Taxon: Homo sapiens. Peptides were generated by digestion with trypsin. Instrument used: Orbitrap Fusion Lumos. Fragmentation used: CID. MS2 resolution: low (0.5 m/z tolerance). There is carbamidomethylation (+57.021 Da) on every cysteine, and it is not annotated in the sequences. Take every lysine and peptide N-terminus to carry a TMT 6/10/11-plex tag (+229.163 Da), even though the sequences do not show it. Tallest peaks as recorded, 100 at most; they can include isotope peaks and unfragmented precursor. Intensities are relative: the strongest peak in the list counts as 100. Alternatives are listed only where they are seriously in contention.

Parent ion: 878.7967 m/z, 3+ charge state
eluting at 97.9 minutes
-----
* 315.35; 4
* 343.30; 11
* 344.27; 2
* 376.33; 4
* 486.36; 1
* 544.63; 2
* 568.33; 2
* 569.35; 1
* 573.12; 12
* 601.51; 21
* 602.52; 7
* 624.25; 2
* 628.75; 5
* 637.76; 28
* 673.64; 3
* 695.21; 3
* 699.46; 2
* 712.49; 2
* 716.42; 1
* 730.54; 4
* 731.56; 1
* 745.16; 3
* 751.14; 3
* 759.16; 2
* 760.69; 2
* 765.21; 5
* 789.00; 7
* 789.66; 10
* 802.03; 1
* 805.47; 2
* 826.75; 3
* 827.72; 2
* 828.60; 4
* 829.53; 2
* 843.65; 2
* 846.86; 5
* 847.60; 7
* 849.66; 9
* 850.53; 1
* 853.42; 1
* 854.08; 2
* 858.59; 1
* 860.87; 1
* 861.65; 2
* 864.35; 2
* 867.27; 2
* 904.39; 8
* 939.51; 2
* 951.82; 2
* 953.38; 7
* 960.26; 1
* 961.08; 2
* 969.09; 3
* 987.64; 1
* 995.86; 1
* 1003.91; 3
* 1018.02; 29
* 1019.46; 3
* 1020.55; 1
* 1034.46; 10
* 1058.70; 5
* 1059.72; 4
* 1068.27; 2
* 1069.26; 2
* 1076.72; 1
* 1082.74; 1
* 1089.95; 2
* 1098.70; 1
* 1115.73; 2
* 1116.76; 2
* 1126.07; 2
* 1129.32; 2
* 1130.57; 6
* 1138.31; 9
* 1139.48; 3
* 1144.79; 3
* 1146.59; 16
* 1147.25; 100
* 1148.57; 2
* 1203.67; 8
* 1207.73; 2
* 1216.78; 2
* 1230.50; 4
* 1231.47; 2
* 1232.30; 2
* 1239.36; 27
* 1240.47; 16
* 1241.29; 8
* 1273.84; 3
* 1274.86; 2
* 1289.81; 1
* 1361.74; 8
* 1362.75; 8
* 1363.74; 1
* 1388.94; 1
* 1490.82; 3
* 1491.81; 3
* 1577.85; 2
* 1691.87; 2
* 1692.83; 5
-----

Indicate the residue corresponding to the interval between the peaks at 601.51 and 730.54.
It works out to 129.03, which fits glutamate (E) (residue mass 129.04).

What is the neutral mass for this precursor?
Subtract 1.00728 from the m/z and multiply the result by 3: 2633.368 Da.

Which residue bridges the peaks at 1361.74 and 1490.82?
Gap of 129.08 observed, consistent with residue mass 129.04 for glutamate (E).

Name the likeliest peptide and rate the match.
LPQMETEGMDEGKEPQK (prob. 99%)

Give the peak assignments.
| m/z | ion |
|---|---|
| 315.35 | a1 |
| 343.30 | b1 |
| 376.33 | y1 |
| 544.63 | y5++ |
| 568.33 | b3 |
| 573.12 | y6++ |
| 601.51 | y3 |
| 602.52 | y3 M+1 |
| 637.76 | y7++ |
| 695.21 | y8++ |
| 730.54 | y4 |
| 731.56 | y4 M+1 |
| 789.00 | y10++ |
| 828.60 | b5 |
| 829.53 | b5 M+1 |
| 904.39 | y12++ |
| 1034.46 | y14++ |
| 1058.70 | b7 |
| 1059.72 | b7 M+1 |
| 1144.79 | y6 |
| 1146.59 | y16++ |
| 1273.84 | y7 |
| 1274.86 | y7 M+1 |
| 1361.74 | b10 |
| 1362.75 | b10 M+1 |
| 1490.82 | b11 |
| 1491.81 | b11 M+1 |

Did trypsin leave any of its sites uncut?
Yes; the enzyme missed 1, after K13.

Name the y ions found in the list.
y1, y3, y4, y5, y6, y7, y8, y10, y12, y14 and y16.

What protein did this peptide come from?
E3 ubiquitin-protein ligase UBR4 (UBR4, Q5T4S7), residues 2596 to 2612.

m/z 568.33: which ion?
Ion b3 is the peak at m/z 568.33: the first 3 residues (LPQ), charge 1+.